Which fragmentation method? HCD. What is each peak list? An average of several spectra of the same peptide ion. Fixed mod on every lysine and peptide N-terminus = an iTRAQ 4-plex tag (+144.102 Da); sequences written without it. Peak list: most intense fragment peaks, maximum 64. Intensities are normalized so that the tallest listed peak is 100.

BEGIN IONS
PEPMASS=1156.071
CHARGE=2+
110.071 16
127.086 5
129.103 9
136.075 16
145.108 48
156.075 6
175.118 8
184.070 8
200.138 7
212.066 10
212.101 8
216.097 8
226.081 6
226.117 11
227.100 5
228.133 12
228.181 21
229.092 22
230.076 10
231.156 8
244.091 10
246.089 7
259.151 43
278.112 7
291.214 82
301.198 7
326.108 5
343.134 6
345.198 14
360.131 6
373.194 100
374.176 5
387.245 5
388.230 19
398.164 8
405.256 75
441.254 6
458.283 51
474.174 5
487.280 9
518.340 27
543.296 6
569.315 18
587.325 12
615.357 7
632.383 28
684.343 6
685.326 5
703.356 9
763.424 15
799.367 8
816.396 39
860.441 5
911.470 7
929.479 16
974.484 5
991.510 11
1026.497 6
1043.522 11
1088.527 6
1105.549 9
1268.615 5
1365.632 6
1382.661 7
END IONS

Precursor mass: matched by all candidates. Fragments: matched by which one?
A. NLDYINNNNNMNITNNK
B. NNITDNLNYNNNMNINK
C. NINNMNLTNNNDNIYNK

B: NNITDNLNYNNNMNINK. Matches among the b and y ions: 7 for A, 15 for B and 3 for C.

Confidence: very strong
Explained peaks:
immonium Y: 136.075
cleaved tag: 145.108
internal NI-CO: 200.138
internal NI: 228.133
internal NN: 229.092
internal DN: 230.076
a1: 231.156
internal NM: 246.089
b1: 259.151
internal NY: 278.112
y1: 291.214
internal NNN: 343.134
a2: 345.198
internal NNM: 360.131
b2: 373.194
y2-H2O: 387.245
y2-NH3: 388.230
y2: 405.256
a3: 458.283
internal NNNM: 474.174
y3: 518.340
b4-H2O: 569.315
b4: 587.325
y4-NH3: 615.357
y4: 632.383
b5-H2O: 684.343
b5-NH3: 685.326
y5: 763.424
b6-NH3: 799.367
b6: 816.396
y6-NH3: 860.441
b7-H2O: 911.470
b7: 929.479
y7-NH3: 974.484
y7: 991.510
b8-NH3: 1026.497
b8: 1043.522
y8-NH3: 1088.527
y8: 1105.549
y9: 1268.615
y10-NH3: 1365.632
y10: 1382.661